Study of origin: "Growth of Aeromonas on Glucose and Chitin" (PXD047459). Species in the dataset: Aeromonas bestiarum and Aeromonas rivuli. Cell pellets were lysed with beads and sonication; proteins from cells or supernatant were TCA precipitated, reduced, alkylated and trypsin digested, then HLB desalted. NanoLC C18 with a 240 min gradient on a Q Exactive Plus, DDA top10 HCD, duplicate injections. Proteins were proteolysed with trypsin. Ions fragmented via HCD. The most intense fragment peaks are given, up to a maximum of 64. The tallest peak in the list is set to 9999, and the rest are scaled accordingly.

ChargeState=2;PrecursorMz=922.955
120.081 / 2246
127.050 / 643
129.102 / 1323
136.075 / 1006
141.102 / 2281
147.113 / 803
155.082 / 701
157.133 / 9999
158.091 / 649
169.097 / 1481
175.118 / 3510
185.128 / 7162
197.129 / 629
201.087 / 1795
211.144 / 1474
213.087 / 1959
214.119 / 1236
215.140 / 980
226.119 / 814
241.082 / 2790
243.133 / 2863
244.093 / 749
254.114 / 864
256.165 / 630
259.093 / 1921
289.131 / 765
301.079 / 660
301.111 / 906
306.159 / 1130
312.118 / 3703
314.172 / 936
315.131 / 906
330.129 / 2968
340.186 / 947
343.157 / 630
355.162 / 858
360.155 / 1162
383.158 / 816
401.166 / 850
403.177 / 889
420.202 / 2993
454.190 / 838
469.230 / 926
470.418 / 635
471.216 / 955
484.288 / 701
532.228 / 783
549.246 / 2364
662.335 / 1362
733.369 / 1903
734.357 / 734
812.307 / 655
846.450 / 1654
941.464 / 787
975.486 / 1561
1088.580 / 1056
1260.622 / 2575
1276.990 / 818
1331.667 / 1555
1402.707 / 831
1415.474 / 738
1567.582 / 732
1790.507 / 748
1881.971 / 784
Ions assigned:
- 157.133: a2
- 158.091: y1-NH3
- 175.118: y1
- 185.128: b2
- 201.087: int EA
- 215.140: int LE-CO
- 241.082: int EE-H2O
- 243.133: int LE
- 244.093: int EN
- 259.093: int EE
- 289.131: y2-NH3
- 306.159: y2
- 312.118: int EEA-H2O
- 314.172: b3
- 315.131: int AAGD
- 330.129: int EEA
- 401.166: int EEAA
- 403.177: y3-NH3
- 420.202: y3
- 532.228: y4-NH3
- 549.246: y4
- 662.335: y5
- 733.369: y6
- 846.450: y7
- 975.486: y8
- 1088.580: y9
- 1260.622: y11
- 1331.667: y12
- 1402.707: y13
Sequences that fit:
1. ALEEAAGDIELAIENMR (99%)
Modifications: none | Chemical formula: C77H129N21O29S | Theoretical neutral mass: 1843.8986 Da | Share of listed intensity explained: 65% | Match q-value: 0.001 | Measured neutral mass: 1843.895 Da